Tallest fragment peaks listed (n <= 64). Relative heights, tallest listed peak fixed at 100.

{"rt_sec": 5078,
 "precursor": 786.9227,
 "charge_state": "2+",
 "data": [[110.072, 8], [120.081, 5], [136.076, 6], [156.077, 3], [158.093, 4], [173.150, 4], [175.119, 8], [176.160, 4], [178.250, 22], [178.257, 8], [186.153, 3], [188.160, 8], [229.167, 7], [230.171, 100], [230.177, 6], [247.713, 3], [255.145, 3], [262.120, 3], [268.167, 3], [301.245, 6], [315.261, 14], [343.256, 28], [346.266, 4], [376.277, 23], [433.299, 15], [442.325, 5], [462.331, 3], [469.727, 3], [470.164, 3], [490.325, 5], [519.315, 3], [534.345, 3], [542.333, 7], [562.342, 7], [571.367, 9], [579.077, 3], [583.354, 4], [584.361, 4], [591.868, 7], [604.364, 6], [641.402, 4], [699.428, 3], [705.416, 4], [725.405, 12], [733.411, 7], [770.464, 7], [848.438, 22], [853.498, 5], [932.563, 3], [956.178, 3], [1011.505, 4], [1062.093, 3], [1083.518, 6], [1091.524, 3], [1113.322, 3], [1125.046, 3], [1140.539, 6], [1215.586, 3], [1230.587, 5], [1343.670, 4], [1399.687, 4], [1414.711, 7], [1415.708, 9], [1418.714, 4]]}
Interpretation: [+229.1629]-LFNEDYEGK[+229.1629] (confident, 99%)
Modified residues: a TMT 6/10/11-plex tag on the N-terminus and a TMT 6/10/11-plex tag on K9 | Molecular formula: C66[13C]8H111N13[15N]2O22 | Matched intensity: 55% | Cleavages seen: 8 of 8 | Protein's organism: Desulfitobacterium hafniense | Residues whose order the peaks leave open: none
Identified fragments: 120.081 immonium F, 136.076 immonium Y, 230.171 cleaved tag, 315.261 a1, 343.256 b1, 376.277 y1, 433.299 y2, 462.331 a2, 490.325 b2, 562.342 y3, 604.364 b3, 705.416 a4, 725.405 y4, 733.411 b4, 848.438 b5, 1011.505 b6, 1083.518 y7, 1140.539 b7, 1230.587 y8

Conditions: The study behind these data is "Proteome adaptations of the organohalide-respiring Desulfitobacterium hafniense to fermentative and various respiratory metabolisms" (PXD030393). Sample: Desulfitobacterium hafniense DCB-2. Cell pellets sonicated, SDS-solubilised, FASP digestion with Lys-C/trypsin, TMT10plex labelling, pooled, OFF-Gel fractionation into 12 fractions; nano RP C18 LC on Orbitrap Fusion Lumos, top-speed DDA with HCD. Enzyme used for proteolysis: trypsin. MS/MS on Orbitrap Fusion Lumos, fragmentation by HCD.